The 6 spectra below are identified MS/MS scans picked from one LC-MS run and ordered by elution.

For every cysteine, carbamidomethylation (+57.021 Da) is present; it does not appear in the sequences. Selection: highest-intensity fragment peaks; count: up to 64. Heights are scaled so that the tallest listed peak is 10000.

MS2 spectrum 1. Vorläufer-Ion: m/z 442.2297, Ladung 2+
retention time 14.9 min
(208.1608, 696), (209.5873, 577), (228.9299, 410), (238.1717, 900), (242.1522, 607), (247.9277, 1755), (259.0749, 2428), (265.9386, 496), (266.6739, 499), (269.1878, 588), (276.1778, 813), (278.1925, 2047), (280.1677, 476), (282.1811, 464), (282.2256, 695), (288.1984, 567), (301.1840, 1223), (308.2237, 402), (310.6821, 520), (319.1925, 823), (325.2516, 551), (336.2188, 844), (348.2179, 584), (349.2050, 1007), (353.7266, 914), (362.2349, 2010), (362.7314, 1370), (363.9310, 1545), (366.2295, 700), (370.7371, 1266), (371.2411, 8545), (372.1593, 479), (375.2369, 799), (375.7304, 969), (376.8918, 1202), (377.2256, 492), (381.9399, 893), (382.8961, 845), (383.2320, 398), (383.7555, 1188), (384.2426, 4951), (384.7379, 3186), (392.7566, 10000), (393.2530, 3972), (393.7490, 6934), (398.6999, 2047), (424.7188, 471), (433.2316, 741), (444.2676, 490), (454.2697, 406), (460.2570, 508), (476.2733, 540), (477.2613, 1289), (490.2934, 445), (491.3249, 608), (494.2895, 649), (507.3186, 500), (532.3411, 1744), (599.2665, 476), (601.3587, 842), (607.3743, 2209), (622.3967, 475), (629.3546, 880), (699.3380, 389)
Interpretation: EM(ox)LQQSK(+4) (prob. 85%)
Elemental formula: C35H58[2H]4N10O14S; Matched intensity: 12%; Neutral mass: 882.445 Da
Assignments:
(208.1608, 696) ?, (209.5873, 577) ?, (228.9299, 410) ?, (238.1717, 900) y2+, (242.1522, 607) ?, (247.9277, 1755) ?, (259.0749, 2428) b2-H2O+, (265.9386, 496) ?, (266.6739, 499) ?, (269.1878, 588) ?, (276.1778, 813) ?, (278.1925, 2047) ?, (280.1677, 476) ?, (282.1811, 464) ?, (282.2256, 695) ?, (288.1984, 567) ?, (301.1840, 1223) ?, (308.2237, 402) ?, (310.6821, 520) ?, (319.1925, 823) ?, (325.2516, 551) ?, (336.2188, 844) ?, (348.2179, 584) y3-H2O+, (349.2050, 1007) y3-NH3+, (353.7266, 914) ?, (362.2349, 2010) ?, (362.7314, 1370) ?, (363.9310, 1545) ?, (366.2295, 700) y3+, (370.7371, 1266) ?, (371.2411, 8545) ?, (372.1593, 479) b3-H2O+, (375.2369, 799) ?, (375.7304, 969) ?, (376.8918, 1202) ?, (377.2256, 492) ?, (381.9399, 893) ?, (382.8961, 845) ?, (383.2320, 398) ?, (383.7555, 1188) ?, (384.2426, 4951) ?, (384.7379, 3186) ?, (392.7566, 10000) ?, (393.2530, 3972) ?, (393.7490, 6934) ?, (398.6999, 2047) ?, (424.7188, 471) ?, (433.2316, 741) ?, (444.2676, 490) ?, (454.2697, 406) ?, (460.2570, 508) ?, (476.2733, 540) y4-H2O+, (477.2613, 1289) y4-NH3+, (490.2934, 445) ?, (491.3249, 608) ?, (494.2895, 649) y4+, (507.3186, 500) ?, (532.3411, 1744) ?, (599.2665, 476) ?, (601.3587, 842) ?, (607.3743, 2209) y5+, (622.3967, 475) ?, (629.3546, 880) ?, (699.3380, 389) ?

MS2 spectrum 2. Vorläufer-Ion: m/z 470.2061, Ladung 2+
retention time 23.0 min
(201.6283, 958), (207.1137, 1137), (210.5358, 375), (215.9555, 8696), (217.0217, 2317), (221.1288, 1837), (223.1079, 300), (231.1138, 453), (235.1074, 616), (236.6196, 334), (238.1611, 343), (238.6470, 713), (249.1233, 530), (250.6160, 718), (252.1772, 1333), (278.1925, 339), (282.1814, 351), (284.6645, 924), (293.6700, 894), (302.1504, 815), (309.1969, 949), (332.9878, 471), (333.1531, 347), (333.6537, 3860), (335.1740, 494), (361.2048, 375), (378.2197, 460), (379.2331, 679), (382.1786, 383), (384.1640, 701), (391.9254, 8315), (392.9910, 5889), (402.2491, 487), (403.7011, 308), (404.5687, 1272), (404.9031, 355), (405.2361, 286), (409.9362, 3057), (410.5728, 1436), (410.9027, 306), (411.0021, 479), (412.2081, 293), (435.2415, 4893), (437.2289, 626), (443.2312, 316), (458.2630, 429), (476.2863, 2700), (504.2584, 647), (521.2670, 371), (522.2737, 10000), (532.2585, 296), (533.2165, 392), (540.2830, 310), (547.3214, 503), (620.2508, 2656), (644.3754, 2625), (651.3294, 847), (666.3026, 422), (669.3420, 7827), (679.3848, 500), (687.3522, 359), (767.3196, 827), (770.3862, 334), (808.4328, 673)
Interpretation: ATFSGS(ph)AGR(+6) (prob. 98%)
Elemental formula: C29[13C]6H57N12O16P; Matched intensity: 33%; Neutral mass: 938.398 Da
Assignments:
(201.6283, 958) ?, (207.1137, 1137) ?, (210.5358, 375) ?, (215.9555, 8696) ?, (217.0217, 2317) ?, (221.1288, 1837) ?, (223.1079, 300) ?, (231.1138, 453) ?, (235.1074, 616) ?, (236.6196, 334) ?, (238.1611, 343) y2+, (238.6470, 713) ?, (249.1233, 530) ?, (250.6160, 718) ?, (252.1772, 1333) ?, (278.1925, 339) ?, (282.1814, 351) ?, (284.6645, 924) ?, (293.6700, 894) ?, (302.1504, 815) b3-H2O+, (309.1969, 949) y3+, (332.9878, 471) ?, (333.1531, 347) ?, (333.6537, 3860) ?, (335.1740, 494) y7-H3PO4++, (361.2048, 375) ?, (378.2197, 460) y4-H3PO4+, (379.2331, 679) ?, (382.1786, 383) ?, (384.1640, 701) y7++, (391.9254, 8315) ?, (392.9910, 5889) ?, (402.2491, 487) ?, (403.7011, 308) ?, (404.5687, 1272) ?, (404.9031, 355) ?, (405.2361, 286) ?, (409.9362, 3057) ?, (410.5728, 1436) ?, (410.9027, 306) ?, (411.0021, 479) ?, (412.2081, 293) ?, (435.2415, 4893) y5-H3PO4+, (437.2289, 626) ?, (443.2312, 316) ?, (458.2630, 429) ?, (476.2863, 2700) ?, (504.2584, 647) ?, (521.2670, 371) ?, (522.2737, 10000) y6-H3PO4+, (532.2585, 296) ?, (533.2165, 392) y5+, (540.2830, 310) ?, (547.3214, 503) ?, (620.2508, 2656) y6+, (644.3754, 2625) ?, (651.3294, 847) ?, (666.3026, 422) ?, (669.3420, 7827) y7-H3PO4+, (679.3848, 500) ?, (687.3522, 359) ?, (767.3196, 827) y7+, (770.3862, 334) y8-H3PO4+, (808.4328, 673) ?

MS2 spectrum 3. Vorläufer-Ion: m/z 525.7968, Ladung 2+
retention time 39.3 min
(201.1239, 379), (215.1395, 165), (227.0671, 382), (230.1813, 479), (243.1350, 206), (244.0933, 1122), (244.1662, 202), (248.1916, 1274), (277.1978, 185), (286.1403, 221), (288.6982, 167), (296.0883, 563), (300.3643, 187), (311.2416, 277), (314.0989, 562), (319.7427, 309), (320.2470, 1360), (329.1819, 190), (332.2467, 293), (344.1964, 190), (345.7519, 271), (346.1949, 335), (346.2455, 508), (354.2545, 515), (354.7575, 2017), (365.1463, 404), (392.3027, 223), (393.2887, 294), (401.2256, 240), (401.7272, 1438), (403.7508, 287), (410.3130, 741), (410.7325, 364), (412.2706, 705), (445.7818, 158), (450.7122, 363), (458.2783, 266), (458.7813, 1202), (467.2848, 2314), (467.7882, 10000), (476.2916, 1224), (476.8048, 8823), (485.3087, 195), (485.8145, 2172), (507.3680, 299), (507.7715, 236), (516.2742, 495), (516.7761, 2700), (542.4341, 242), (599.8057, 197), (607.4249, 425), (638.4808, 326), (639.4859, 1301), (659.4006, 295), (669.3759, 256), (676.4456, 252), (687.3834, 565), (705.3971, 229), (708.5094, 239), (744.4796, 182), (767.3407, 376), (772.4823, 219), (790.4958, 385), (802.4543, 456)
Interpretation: R(+6)NS(ph)TIVLR(+6) (prob. 85%) / R(+6)NST(ph)IVLR(+6) (prob. 5%)
Elemental formula: C28[13C]12H76N15O15P; Matched intensity: 21%; Neutral mass: 1049.579 Da
Assignments for the leading candidate:
(201.1239, 379) ?, (215.1395, 165) ?, (227.0671, 382) ?, (230.1813, 479) ?, (243.1350, 206) ?, (244.0933, 1122) ?, (244.1662, 202) ?, (248.1916, 1274) ?, (277.1978, 185) y2-NH3+, (286.1403, 221) ?, (288.6982, 167) ?, (296.0883, 563) ?, (300.3643, 187) ?, (311.2416, 277) ?, (314.0989, 562) ?, (319.7427, 309) ?, (320.2470, 1360) ?, (329.1819, 190) ?, (332.2467, 293) ?, (344.1964, 190) ?, (345.7519, 271) ?, (346.1949, 335) b3-H3PO4+, (346.2455, 508) ?, (354.2545, 515) ?, (354.7575, 2017) ?, (365.1463, 404) ?, (392.3027, 223) ?, (393.2887, 294) y3+, (401.2256, 240) ?, (401.7272, 1438) ?, (403.7508, 287) ?, (410.3130, 741) ?, (410.7325, 364) ?, (412.2706, 705) ?, (445.7818, 158) ?, (450.7122, 363) ?, (458.2783, 266) ?, (458.7813, 1202) ?, (467.2848, 2314) ?, (467.7882, 10000) ?, (476.2916, 1224) ?, (476.8048, 8823) precursor-H3PO4++, (485.3087, 195) ?, (485.8145, 2172) ?, (507.3680, 299) ?, (507.7715, 236) ?, (516.2742, 495) ?, (516.7761, 2700) ?, (542.4341, 242) ?, (599.8057, 197) ?, (607.4249, 425) y5+, (638.4808, 326) ?, (639.4859, 1301) ?, (659.4006, 295) b6-H3PO4+, (669.3759, 256) ?, (676.4456, 252) y6-H3PO4+, (687.3834, 565) ?, (705.3971, 229) ?, (708.5094, 239) ?, (744.4796, 182) ?, (767.3407, 376) ?, (772.4823, 219) b7-H3PO4+, (790.4958, 385) y7-H3PO4+, (802.4543, 456) ?

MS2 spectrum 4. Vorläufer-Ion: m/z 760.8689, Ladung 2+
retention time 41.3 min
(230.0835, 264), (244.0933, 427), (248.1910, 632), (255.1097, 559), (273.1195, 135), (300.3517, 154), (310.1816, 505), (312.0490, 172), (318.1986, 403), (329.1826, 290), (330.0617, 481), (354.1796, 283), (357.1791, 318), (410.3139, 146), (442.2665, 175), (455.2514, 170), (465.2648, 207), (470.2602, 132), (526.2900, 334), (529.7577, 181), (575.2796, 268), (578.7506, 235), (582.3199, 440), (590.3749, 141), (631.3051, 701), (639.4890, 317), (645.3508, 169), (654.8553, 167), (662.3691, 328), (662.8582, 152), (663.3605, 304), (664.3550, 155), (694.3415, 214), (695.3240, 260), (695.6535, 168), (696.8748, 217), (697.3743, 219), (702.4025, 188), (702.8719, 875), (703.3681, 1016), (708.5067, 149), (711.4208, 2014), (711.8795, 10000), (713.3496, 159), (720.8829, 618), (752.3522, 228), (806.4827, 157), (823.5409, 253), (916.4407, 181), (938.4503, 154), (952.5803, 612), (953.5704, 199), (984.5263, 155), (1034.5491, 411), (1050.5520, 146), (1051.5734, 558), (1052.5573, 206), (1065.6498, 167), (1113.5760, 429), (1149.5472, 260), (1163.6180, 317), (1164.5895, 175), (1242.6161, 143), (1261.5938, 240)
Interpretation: NASVPNLR(+6)GS(ph)EER(+6) (prob. 99%)
Elemental formula: C45[13C]12H98N21O25P; Matched intensity: 47%; Neutral mass: 1519.723 Da
Assignments:
(230.0835, 264) ?, (244.0933, 427) ?, (248.1910, 632) ?, (255.1097, 559) b3-H2O+, (273.1195, 135) b3+, (300.3517, 154) ?, (310.1816, 505) y2+, (312.0490, 172) ?, (318.1986, 403) ?, (329.1826, 290) ?, (330.0617, 481) ?, (354.1796, 283) b4-H2O+, (357.1791, 318) ?, (410.3139, 146) ?, (442.2665, 175) ?, (455.2514, 170) ?, (465.2648, 207) ?, (470.2602, 132) ?, (526.2900, 334) y9-H3PO4++, (529.7577, 181) ?, (575.2796, 268) y9++, (578.7506, 235) ?, (582.3199, 440) ?, (590.3749, 141) ?, (631.3051, 701) ?, (639.4890, 317) ?, (645.3508, 169) ?, (654.8553, 167) y12-H3PO4++, (662.3691, 328) ?, (662.8582, 152) ?, (663.3605, 304) ?, (664.3550, 155) ?, (694.3415, 214) ?, (695.3240, 260) ?, (695.6535, 168) ?, (696.8748, 217) ?, (697.3743, 219) ?, (702.4025, 188) ?, (702.8719, 875) ?, (703.3681, 1016) ?, (708.5067, 149) ?, (711.4208, 2014) ?, (711.8795, 10000) precursor-H3PO4++, (713.3496, 159) ?, (720.8829, 618) ?, (752.3522, 228) precursor-NH3++, (806.4827, 157) ?, (823.5409, 253) ?, (916.4407, 181) ?, (938.4503, 154) y7+, (952.5803, 612) ?, (953.5704, 199) ?, (984.5263, 155) b10-H3PO4+, (1034.5491, 411) ?, (1050.5520, 146) ?, (1051.5734, 558) y9-H3PO4+, (1052.5573, 206) ?, (1065.6498, 167) ?, (1113.5760, 429) b11-H3PO4+, (1149.5472, 260) y9+, (1163.6180, 317) ?, (1164.5895, 175) ?, (1242.6161, 143) b12-H3PO4+, (1261.5938, 240) ?

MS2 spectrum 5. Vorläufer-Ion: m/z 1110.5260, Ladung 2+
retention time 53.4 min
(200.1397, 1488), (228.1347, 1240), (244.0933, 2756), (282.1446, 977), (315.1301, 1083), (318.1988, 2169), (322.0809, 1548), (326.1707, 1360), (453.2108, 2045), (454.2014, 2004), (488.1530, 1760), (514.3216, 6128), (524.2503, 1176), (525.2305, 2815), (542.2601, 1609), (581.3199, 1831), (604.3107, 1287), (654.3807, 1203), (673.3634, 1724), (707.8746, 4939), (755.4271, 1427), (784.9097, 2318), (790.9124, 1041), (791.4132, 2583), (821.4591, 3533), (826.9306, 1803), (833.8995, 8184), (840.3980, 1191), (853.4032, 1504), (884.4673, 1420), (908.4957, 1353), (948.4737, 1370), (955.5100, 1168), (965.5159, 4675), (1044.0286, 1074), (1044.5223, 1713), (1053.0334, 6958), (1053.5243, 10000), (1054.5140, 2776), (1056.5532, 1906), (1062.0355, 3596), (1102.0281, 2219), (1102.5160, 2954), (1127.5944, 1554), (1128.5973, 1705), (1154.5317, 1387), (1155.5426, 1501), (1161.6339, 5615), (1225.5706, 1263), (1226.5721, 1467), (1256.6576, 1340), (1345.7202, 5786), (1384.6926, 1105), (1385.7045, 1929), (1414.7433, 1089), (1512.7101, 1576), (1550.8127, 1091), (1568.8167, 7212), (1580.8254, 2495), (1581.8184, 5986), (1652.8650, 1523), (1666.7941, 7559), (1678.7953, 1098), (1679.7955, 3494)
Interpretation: QVAGDAPVEQATAETAS(ph)PVHR(+6) (prob. 99%)
Elemental formula: C83[13C]6H145N28O36P; Matched intensity: 29%; Neutral mass: 2219.037 Da
Assignments:
(200.1397, 1488) a2+, (228.1347, 1240) b2+, (244.0933, 2756) AGD internal, (282.1446, 977) b3-NH3+, (315.1301, 1083) AGDA internal, (318.1988, 2169) y2+, (322.0809, 1548) ?, (326.1707, 1360) PVE internal, (453.2108, 2045) b5-H2O+, (454.2014, 2004) ?, (488.1530, 1760) ?, (514.3216, 6128) y4+, (524.2503, 1176) b6-H2O+, (525.2305, 2815) b6-NH3+, (542.2601, 1609) b6+, (581.3199, 1831) ?, (604.3107, 1287) ?, (654.3807, 1203) y6-H3PO4+, (673.3634, 1724) ?, (707.8746, 4939) ?, (755.4271, 1427) y7-H3PO4+, (784.9097, 2318) ?, (790.9124, 1041) y15-H3PO4++, (791.4132, 2583) ?, (821.4591, 3533) ?, (826.9306, 1803) ?, (833.8995, 8184) ?, (840.3980, 1191) ?, (853.4032, 1504) y7+, (884.4673, 1420) y8-H3PO4+, (908.4957, 1353) ?, (948.4737, 1370) ?, (955.5100, 1168) y9-H3PO4+, (965.5159, 4675) ?, (1044.0286, 1074) ?, (1044.5223, 1713) ?, (1053.0334, 6958) ?, (1053.5243, 10000) ?, (1054.5140, 2776) ?, (1056.5532, 1906) y10-H3PO4+, (1062.0355, 3596) ?, (1102.0281, 2219) ?, (1102.5160, 2954) ?, (1127.5944, 1554) y11-H3PO4+, (1128.5973, 1705) y11-H3PO4+ isotope, (1154.5317, 1387) y10+, (1155.5426, 1501) y10+ isotope, (1161.6339, 5615) ?, (1225.5706, 1263) y11+, (1226.5721, 1467) y11+ isotope, (1256.6576, 1340) ?, (1345.7202, 5786) ?, (1384.6926, 1105) y13-H3PO4+, (1385.7045, 1929) ?, (1414.7433, 1089) ?, (1512.7101, 1576) ?, (1550.8127, 1091) ?, (1568.8167, 7212) ?, (1580.8254, 2495) y15-H3PO4+, (1581.8184, 5986) ?, (1652.8650, 1523) ?, (1666.7941, 7559) ?, (1678.7953, 1098) y15+, (1679.7955, 3494) ?

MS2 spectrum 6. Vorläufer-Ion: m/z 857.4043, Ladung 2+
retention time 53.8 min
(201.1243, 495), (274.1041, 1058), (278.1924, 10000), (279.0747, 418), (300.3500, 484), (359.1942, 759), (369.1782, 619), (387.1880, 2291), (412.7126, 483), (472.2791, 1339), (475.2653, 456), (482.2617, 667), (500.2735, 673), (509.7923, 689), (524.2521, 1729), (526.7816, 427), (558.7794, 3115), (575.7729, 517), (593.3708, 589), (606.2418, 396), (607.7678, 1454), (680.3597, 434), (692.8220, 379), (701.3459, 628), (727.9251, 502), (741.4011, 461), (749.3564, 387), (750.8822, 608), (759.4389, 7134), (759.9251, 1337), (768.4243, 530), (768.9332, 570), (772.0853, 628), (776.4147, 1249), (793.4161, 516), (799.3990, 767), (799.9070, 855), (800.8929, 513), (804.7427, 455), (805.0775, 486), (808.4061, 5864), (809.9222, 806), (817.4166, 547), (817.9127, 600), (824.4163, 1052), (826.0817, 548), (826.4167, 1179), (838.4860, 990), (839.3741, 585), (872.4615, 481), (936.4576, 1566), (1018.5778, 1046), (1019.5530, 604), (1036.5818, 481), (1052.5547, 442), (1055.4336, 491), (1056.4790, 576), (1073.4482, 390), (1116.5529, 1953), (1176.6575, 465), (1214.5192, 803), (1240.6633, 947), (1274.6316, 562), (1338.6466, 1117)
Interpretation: ISEGLPT(ph)PTK(+4)M(ox)T(ph)PR(+6) (prob. 95%)
Elemental formula: C60[13C]6H112[2H]4N18O28P2S; Matched intensity: 53%; Neutral mass: 1712.794 Da
Assignments:
(201.1243, 495) b2+, (274.1041, 1058) SEG internal, (278.1924, 10000) y2+, (279.0747, 418) PT(ph) internal, (300.3500, 484) ?, (359.1942, 759) a4+, (369.1782, 619) b4-H2O+, (387.1880, 2291) b4+, (412.7126, 483) ?, (472.2791, 1339) a5+, (475.2653, 456) ?, (482.2617, 667) b5-H2O+, (500.2735, 673) b5+, (509.7923, 689) ?, (524.2521, 1729) ?, (526.7816, 427) ?, (558.7794, 3115) y9-H3PO4++, (575.7729, 517) y9-CH4SO++, (593.3708, 589) ?, (606.2418, 396) y4+, (607.7678, 1454) y9++, (680.3597, 434) b7-H3PO4+, (692.8220, 379) y11++, (701.3459, 628) ?, (727.9251, 502) ?, (741.4011, 461) ?, (749.3564, 387) ?, (750.8822, 608) ?, (759.4389, 7134) ?, (759.9251, 1337) ?, (768.4243, 530) ?, (768.9332, 570) ?, (772.0853, 628) ?, (776.4147, 1249) ?, (793.4161, 516) ?, (799.3990, 767) ?, (799.9070, 855) ?, (800.8929, 513) ?, (804.7427, 455) ?, (805.0775, 486) ?, (808.4061, 5864) precursor-H3PO4++, (809.9222, 806) ?, (817.4166, 547) ?, (817.9127, 600) ?, (824.4163, 1052) ?, (826.0817, 548) ?, (826.4167, 1179) ?, (838.4860, 990) y7-H3PO4+, (839.3741, 585) ?, (872.4615, 481) y7-CH4SO+, (936.4576, 1566) y7+, (1018.5778, 1046) ?, (1019.5530, 604) ?, (1036.5818, 481) ?, (1052.5547, 442) ?, (1055.4336, 491) ?, (1056.4790, 576) ?, (1073.4482, 390) ?, (1116.5529, 1953) y9-H3PO4+, (1176.6575, 465) ?, (1214.5192, 803) y9+, (1240.6633, 947) ?, (1274.6316, 562) ?, (1338.6466, 1117) b12-H3PO4+

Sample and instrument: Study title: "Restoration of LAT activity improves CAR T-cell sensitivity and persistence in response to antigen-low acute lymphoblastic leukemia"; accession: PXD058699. Organism(s): Homo sapiens. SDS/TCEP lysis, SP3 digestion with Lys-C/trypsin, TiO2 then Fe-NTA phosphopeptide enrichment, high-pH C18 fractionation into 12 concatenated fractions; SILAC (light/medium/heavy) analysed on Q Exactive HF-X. Experimental condition: strain: Jurkat (CD22BBz CAR clone) co-incubated with NALM6; material: cells; time: 15 min co-incubation; extract: phosphopeptides (TiO2 and Fe-NTA enrichment); fraction: high pH fraction 11. The digesting enzyme was trypsin. Fragmentation was carried out by HCD, with Q Exactive HF-X as the instrument.